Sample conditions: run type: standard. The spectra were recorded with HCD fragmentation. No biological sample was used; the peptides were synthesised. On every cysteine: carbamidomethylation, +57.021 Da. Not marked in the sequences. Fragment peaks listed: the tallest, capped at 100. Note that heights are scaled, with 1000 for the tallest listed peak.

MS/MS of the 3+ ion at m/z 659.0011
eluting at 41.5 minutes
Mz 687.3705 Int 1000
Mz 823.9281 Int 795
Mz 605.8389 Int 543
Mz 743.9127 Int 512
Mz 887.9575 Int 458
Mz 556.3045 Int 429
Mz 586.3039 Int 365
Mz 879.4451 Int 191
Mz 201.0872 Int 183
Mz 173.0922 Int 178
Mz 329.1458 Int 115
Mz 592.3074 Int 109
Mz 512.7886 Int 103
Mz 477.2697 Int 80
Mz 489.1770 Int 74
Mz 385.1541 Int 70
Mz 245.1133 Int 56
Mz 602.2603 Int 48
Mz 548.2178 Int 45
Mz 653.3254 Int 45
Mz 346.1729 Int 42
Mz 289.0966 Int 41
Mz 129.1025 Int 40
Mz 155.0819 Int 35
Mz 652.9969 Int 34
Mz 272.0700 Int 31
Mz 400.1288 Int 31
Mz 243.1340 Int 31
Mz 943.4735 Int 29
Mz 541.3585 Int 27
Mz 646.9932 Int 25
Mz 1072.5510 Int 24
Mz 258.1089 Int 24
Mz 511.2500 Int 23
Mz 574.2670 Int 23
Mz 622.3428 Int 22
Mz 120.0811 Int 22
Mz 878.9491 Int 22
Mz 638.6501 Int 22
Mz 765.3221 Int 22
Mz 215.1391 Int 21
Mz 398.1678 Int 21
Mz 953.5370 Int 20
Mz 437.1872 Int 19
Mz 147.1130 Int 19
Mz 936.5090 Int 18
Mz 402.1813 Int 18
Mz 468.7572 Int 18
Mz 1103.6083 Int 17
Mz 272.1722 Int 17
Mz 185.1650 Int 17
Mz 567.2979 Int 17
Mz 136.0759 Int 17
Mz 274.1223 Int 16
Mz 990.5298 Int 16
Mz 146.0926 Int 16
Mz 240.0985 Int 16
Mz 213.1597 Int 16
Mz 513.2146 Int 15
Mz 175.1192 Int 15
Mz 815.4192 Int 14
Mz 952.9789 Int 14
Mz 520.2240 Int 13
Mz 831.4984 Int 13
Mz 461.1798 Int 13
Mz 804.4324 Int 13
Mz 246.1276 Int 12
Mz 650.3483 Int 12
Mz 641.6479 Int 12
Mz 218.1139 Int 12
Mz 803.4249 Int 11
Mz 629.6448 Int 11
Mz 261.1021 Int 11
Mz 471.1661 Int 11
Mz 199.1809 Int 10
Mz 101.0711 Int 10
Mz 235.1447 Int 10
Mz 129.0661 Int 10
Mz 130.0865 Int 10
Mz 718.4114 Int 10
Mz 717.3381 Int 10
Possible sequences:
#1 AEQCLYVSAPWELRPR (prob. 0.99)
Formula: C88H135N25O25S
Theoretical neutral mass: 1973.9782 Da
Error: +1.7 ppm
Ions assigned: 101.0711 is imm(Q) | 136.0759 is imm(Y) | 173.0922 is a2 | 175.1192 is y1 | 201.0872 is b2 | 215.1391 is int(EL-CO) | 240.0985 is int(EQ-H2O) | 243.1340 is int(EL) | 246.1276 is int(CL-CO) | 258.1089 is int(EQ) | 261.1021 is int(QC-CO) | 272.1722 is y2 | 274.1223 is int(CL) | 289.0966 is int(QC) | 329.1458 is b3 | 402.1813 is int(QCL) | 437.1872 is int(CLY) | 461.1798 is a4 | 468.7572 is y7-NH3^2 | 471.1661 is b4-H2O | 477.2697 is y7^2 | 489.1770 is b4 | 512.7886 is y8^2 | 541.3585 is y4 | 556.3045 is y9^2 | 574.2670 is a5 | 592.3074 is y14^3 | 602.2603 is b5 | 605.8389 is y10^2 | 652.9969 is p-H2O^3 | 653.3254 is p-NH3^3 | 687.3705 is y11^2 | 743.9127 is y12^2 | 765.3221 is b6 | 815.4192 is y13-NH3^2 | 823.9281 is y13^2 | 878.9491 is y14-H2O^2 | 879.4451 is y14-NH3^2 | 887.9575 is y14^2 | 936.5090 is y7-NH3 | 943.4735 is y15-H2O^2 | 953.5370 is y7